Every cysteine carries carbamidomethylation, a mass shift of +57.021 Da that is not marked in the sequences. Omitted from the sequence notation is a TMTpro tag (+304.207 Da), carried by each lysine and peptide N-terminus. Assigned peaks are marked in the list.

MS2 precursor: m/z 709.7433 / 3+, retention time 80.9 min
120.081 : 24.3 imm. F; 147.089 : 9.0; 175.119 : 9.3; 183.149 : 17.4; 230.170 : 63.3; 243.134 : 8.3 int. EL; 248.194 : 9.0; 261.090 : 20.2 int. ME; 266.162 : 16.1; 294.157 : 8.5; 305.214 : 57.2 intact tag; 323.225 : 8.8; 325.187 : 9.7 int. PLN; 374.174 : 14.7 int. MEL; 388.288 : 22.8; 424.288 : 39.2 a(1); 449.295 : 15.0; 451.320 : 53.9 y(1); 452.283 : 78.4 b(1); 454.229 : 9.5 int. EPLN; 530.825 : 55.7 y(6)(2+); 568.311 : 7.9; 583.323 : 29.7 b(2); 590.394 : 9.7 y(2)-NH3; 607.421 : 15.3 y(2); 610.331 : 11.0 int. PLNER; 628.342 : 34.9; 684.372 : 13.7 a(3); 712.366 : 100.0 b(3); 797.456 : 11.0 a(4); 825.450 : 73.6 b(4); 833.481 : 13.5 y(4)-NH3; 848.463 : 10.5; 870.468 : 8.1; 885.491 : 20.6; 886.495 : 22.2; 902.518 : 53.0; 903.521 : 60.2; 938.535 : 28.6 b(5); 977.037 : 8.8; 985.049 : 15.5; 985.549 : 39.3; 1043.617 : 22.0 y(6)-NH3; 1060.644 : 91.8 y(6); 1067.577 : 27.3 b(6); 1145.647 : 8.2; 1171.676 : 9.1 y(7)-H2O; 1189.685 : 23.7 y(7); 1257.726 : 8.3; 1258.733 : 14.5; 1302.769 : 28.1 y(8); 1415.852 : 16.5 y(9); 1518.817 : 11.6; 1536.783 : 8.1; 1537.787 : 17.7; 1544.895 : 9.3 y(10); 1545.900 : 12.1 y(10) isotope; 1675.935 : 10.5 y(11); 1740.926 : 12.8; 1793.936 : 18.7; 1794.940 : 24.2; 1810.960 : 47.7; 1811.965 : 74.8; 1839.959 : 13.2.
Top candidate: FMELLEPLNERK [99%]
Modified residues: only the fixed ones
Formula: C84[13C]14H161N19[15N]4O26S
Theoretical neutral mass: 2126.2055 Da
Precursor mass error: +1.2 ppm
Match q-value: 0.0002
Species: Rattus norvegicus
Measured neutral mass: 2126.208 Da
Residues the ladder does not order: P7-E10

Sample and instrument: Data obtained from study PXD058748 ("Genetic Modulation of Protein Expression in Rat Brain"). The sample was taken from Rattus norvegicus. Sample details: material: whole brain. Cleavage enzyme: trypsin. How were the spectra acquired? On Orbitrap Fusion, using HCD.